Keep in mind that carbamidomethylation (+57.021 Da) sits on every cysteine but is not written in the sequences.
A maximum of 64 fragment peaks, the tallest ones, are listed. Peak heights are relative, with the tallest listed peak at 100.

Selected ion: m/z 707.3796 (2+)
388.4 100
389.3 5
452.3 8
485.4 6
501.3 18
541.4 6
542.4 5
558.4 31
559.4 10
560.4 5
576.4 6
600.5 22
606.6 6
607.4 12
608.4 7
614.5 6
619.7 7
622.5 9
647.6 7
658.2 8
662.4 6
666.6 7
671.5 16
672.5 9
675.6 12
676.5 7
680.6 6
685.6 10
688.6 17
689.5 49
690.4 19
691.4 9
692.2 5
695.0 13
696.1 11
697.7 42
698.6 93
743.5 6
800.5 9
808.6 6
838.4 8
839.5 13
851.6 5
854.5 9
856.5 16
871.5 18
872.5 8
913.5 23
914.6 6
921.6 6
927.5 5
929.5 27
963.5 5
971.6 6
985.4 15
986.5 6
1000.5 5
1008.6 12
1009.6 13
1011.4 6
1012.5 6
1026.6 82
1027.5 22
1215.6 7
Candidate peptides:
#1 VVNTAEEIGIPGSK (0.99)
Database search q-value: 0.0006; Order taken from the database: N3-T4, P11-K14
Assignments: 388.4 is y4+, 389.3 is y4+ iso1, 485.4 is b5+, 501.3 is y5+, 541.4 is y6-NH3+, 558.4 is y6+, 559.4 is y6+ iso1, 614.5 is b6+, 671.5 is y7+, 672.5 is y7+ iso1, 698.6 is prec-H2O++, 743.5 is b7+, 800.5 is y8+, 838.4 is b8-H2O+, 839.5 is b8-NH3+, 856.5 is b8+, 913.5 is b9+, 914.6 is b9+ iso1, 929.5 is y9+, 1000.5 is y10+, 1008.6 is b10-H2O+, 1009.6 is b10-NH3+, 1026.6 is b10+, 1027.5 is b10+ iso1, 1215.6 is y12+

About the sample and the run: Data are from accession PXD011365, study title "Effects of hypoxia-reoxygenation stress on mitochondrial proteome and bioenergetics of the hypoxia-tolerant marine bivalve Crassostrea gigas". The sample material stems from Magallana gigas. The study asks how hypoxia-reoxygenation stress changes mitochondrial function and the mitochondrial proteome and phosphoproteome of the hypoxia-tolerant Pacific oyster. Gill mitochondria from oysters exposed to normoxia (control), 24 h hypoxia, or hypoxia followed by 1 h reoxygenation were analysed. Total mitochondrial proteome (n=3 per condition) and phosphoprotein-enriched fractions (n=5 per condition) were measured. Sample details: material: gill mitochondria; extract: phosphoprotein-enriched mitochondrial proteins. Protease for the digest: trypsin. MS2 fragmentation method: CID. Expect fragment mass errors of up to 0.5 m/z.